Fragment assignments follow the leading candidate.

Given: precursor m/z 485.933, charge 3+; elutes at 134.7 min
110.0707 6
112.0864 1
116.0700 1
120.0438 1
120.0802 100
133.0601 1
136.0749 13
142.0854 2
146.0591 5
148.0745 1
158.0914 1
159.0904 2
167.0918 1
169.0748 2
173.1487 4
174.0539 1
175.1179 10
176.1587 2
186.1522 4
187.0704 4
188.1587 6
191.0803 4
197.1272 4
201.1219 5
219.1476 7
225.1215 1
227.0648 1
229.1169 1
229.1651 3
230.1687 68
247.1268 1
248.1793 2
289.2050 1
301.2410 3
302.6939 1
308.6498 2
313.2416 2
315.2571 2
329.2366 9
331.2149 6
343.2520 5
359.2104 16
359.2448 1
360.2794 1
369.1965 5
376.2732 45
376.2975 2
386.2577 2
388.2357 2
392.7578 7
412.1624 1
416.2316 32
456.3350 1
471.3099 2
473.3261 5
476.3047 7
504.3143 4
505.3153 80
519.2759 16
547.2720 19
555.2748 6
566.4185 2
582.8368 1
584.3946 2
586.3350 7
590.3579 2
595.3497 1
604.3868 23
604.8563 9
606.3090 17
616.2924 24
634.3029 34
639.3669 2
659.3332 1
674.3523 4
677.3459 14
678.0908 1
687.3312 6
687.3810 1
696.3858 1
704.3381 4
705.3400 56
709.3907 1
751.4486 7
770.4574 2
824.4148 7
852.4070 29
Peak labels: 120.0802 Imm-F; 201.1219 VE-28 internal; 229.1169 VE internal; 230.1687 cleaved tag; 302.6939 y3^2; 331.2149 a1; 359.2104 b1; 359.2448 y1-17; 376.2732 y1; 388.2357 a2; 416.2316 b2; 505.3153 y2; 519.2759 a3; 547.2720 b3; 604.3868 y3; 606.3090 a4; 616.2924 b4-18; 634.3029 b4; 677.3459 a5; 687.3312 b5-18; 705.3400 b5; 751.4486 y4; 824.4148 a6; 852.4070 b6
Candidate sequences:
- (tmt)-EGMSAFVEK(tmt) | 99%
Molecular formula: C59[13C]8H108N12[15N]2O19S
From protein: Enoyl-CoA hydratase, mitochondrial (Echs1, P14604)
Location: 274-282
Organism: Rattus norvegicus

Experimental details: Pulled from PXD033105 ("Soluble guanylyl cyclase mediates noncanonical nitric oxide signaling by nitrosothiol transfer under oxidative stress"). The study's record names Mus musculus and Rattus norvegicus. Proteolytic enzyme: trypsin. MS/MS acquired on Q Exactive HF.